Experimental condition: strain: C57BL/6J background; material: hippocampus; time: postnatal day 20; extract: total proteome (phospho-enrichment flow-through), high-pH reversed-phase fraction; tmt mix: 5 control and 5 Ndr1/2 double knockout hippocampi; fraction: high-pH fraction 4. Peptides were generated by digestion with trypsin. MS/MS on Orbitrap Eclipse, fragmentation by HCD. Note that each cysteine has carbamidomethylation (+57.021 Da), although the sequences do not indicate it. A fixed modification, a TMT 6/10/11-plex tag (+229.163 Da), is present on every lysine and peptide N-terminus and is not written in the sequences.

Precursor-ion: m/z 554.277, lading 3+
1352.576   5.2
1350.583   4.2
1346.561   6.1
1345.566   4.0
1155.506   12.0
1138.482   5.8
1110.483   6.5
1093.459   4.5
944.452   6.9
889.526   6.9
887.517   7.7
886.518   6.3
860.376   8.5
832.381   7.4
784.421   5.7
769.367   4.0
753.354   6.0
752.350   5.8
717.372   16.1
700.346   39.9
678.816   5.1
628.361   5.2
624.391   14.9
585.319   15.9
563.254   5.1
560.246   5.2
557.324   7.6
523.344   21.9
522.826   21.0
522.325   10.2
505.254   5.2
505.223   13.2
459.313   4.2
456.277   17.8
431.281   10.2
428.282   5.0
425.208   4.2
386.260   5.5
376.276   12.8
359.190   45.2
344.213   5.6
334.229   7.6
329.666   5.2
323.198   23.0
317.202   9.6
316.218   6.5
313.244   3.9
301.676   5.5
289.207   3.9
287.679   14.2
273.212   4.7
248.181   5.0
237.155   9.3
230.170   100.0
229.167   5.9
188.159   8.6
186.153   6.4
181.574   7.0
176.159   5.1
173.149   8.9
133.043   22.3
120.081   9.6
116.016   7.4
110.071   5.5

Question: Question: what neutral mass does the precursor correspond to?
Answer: Applying (m/z − 1.00728) × 3 yields 1659.809 Da.

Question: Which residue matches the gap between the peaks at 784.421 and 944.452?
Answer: Peak-to-peak difference 160.031; matches cysteine (C) with carbamidomethylation, residue mass 160.031.

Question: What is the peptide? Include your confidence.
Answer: SREDCCTKF
Estimated confidence: 0.99

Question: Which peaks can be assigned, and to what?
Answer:
mz,ion
120.081,imm. F
133.043,imm. C(cam)
230.170,whole tag
237.155,b_2²⁺
289.207,a_1
301.676,b_3²⁺
317.202,b_1
359.190,b_4²⁺
456.277,b_2-NH3
523.344,y_2
585.319,b_3-NH3
624.391,y_3
700.346,b_4-NH3
717.372,b_4
784.421,y_4
860.376,b_5-NH3
944.452,y_5
1110.483,a_7
1138.482,b_7

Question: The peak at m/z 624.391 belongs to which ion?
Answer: m/z 624.391, ion y_3, the last 3 residues (TKF), charge 1+.